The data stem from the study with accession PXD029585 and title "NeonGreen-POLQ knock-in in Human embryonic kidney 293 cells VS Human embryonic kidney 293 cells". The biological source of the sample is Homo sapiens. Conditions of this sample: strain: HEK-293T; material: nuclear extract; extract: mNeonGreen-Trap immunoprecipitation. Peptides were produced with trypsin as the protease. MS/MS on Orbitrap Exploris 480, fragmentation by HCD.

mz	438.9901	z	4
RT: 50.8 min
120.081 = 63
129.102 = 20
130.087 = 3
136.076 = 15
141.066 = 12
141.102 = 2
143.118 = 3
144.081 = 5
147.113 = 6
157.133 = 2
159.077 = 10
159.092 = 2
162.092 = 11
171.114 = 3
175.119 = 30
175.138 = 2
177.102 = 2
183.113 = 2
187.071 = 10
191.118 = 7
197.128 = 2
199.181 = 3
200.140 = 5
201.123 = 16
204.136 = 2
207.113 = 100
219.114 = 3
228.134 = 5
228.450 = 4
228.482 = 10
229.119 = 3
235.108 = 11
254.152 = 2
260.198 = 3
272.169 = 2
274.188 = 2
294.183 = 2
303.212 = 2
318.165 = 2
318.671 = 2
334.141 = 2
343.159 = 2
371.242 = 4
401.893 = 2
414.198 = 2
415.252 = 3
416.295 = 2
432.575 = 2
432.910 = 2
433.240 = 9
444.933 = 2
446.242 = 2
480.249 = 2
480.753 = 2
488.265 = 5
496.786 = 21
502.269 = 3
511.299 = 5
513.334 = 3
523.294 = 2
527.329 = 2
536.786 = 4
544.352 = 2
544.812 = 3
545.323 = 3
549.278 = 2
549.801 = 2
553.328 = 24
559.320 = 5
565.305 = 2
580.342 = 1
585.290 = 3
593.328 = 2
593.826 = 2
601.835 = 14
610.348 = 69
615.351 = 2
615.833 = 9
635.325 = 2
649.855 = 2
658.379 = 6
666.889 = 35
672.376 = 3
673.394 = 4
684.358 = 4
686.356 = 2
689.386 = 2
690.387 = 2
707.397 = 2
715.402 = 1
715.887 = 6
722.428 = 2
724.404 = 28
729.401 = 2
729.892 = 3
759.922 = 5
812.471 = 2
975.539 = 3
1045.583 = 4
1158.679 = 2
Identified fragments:
175.119 → y1 +R
303.212 → y2 +K
416.295 → y3 +I
544.352 → y4 +Q
673.394 → y5 +E
415.252 → y6^2 +R
496.786 → y7^2 +Y
553.328 → y8^2 +L
610.348 → y9^2 +N
666.889 → y10^2 +I
444.933 → y10^3
724.404 → y11^2 +D
759.922 → y12^2 +A
235.108 → b2 +SF
200.140 → y3-17^2
527.329 → y4-17
812.471 → y6-17
975.539 → y7-17
544.812 → y8-17^2
601.835 → y9-17^2
658.379 → y10-17^2
715.402 → y11-18^2
715.887 → y11-17^2
207.113 → a2
159.077 → int. AD-28
187.071 → int. AD
191.118 → int. FA-28
201.123 → int. DI-28
219.114 → int. FA
228.134 → int. IN
229.119 → int. DI
334.141 → int. FAD
343.159 → int. DIN
414.198 → int. ADIN
120.081 → F immonium
136.076 → Y immonium
Candidates, best first: {"SFADINLYREQIKR": "99%"}
Theoretical neutral mass: 1751.9319 Da | Mass error: -0.3 ppm | Backbone bonds with an ion: 12 of 13